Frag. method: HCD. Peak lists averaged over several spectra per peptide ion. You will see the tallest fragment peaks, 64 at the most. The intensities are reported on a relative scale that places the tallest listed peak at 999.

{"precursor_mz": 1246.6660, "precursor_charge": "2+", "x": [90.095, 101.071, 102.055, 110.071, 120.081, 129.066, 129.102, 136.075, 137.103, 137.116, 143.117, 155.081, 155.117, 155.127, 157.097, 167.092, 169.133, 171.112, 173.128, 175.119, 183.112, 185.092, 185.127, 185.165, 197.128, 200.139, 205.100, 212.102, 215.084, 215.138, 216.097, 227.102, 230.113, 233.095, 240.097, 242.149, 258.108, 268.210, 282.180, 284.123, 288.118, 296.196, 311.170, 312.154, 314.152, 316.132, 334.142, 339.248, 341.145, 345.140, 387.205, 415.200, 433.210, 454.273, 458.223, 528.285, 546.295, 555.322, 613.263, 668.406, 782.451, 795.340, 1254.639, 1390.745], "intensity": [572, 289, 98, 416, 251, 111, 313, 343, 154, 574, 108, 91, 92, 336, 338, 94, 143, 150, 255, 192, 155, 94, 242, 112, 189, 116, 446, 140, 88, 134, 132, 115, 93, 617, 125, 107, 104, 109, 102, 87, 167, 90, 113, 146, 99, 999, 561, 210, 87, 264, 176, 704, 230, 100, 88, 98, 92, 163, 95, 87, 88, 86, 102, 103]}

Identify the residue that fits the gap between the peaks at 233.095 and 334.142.
The distance between the peaks is 101.047, which fits the residue mass of threonine (T), 101.048.

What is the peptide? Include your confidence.
1. TMTVISEQVIK[+8.0142]DQGATNLTDALK[+8.0142] | 99%

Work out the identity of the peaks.
- b3-18, 316.132
- b4-18, 415.200
- b2, 233.095
- y1-18, 137.116
- b3, 334.142
- a2, 205.100
- y1, 155.127
- imm. Q, 101.071
- int SEQ, 345.140
- b4, 433.210
- y3, 339.248
- int TDA, 288.118
- y5, 555.322
- int GAT-18, 212.102
- y2, 268.210
- y13, 1390.745
- y12, 1254.639
- y4, 454.273
- imm. E, 102.055
- b5-18, 528.285
- int GAT, 230.113
- b5, 546.295
- int ISEQ, 458.223
- b2-18, 215.084
- y7, 782.451
- y6, 668.406

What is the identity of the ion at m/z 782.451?
m/z 782.451 is assigned as y7, that is, the last 7 residues (NLTDALK), charge 1+.

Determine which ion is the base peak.
m/z 316.132 is b3-18: the first 3 residues (TMT), charge 1+ after loss of water.

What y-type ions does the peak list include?
y1, y2, y3, y4, y5, y6, y7, y12 and y13.

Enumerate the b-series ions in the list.
b2, b3, b4 and b5.